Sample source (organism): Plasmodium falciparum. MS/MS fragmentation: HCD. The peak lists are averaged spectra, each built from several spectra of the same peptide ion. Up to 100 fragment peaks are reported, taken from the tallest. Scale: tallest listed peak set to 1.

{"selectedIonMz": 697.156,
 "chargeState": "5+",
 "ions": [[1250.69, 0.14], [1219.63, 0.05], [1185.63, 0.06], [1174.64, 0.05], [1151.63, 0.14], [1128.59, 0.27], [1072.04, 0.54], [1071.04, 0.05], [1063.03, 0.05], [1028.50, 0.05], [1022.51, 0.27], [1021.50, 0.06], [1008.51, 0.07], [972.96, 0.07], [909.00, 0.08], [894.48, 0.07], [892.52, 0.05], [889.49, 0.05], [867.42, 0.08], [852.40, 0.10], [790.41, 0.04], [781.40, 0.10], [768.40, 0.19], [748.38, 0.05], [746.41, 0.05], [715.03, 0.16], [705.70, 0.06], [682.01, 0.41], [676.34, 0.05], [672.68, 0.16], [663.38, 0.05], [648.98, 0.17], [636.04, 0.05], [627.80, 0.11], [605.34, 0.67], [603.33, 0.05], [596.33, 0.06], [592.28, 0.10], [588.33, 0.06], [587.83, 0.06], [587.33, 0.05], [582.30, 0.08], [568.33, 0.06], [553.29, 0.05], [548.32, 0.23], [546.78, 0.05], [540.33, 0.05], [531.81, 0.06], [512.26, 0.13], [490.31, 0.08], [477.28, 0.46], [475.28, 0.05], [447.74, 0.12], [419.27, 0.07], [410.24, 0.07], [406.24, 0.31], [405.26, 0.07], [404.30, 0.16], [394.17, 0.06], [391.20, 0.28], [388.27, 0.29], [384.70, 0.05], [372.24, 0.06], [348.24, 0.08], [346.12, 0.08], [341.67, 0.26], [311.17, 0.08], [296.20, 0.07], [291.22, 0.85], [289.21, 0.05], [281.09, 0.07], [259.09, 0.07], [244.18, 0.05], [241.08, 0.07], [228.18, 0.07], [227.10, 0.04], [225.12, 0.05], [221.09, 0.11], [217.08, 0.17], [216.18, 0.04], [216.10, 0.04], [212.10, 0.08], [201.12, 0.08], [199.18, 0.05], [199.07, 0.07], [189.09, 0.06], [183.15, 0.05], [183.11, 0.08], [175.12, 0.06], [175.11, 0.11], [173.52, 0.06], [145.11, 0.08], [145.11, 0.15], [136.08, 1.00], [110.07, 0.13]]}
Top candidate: [+144.1021]-SPSHEVLEC[+57.0215]ALQTHPNVVIISEEYGAADK[+144.1021]
Confidence: confident, 99%
Could also be: none
Elemental formula: C146[13C]6H241N39[15N]2O50S | Share of listed intensity explained: 69% | Backbone bonds with an ion: 20 of 28
Marked peaks: 110.07 immonium H, 136.08 immonium Y, 145.11 whole tag, 183.11 internal-IS-18, 189.09 internal-SE-28, 199.07 internal-SE-18, 201.12 internal-IS, 212.10 internal-PN, 217.08 internal-SE, 221.09 internal-YG, 241.08 internal-EE-18, 259.09 internal-EE, 291.22 y1, 311.17 internal-PNV, 341.67 b5^2, 346.12 internal-SEE, 384.70 y6^2, 391.20 b6^2, 406.24 y2, 410.24 internal-PNVV, 447.74 b7^2, 477.28 y3, 512.26 b8^2, 548.32 y4, 553.29 b4, 587.33 y5-18, 592.28 b9^2, 605.34 y5, 627.80 b10^2, 648.98 b16^3, 682.01 b17^3, 705.70 y18^3, 715.03 b18^3, 748.38 b12^2, 768.40 y6, 781.40 b6, 867.42 b14^2, 894.48 b7, 1022.51 b17^2, 1063.03 b18-18^2, 1072.04 b18^2, 1128.59 b19^2, 1219.63 b21-18^2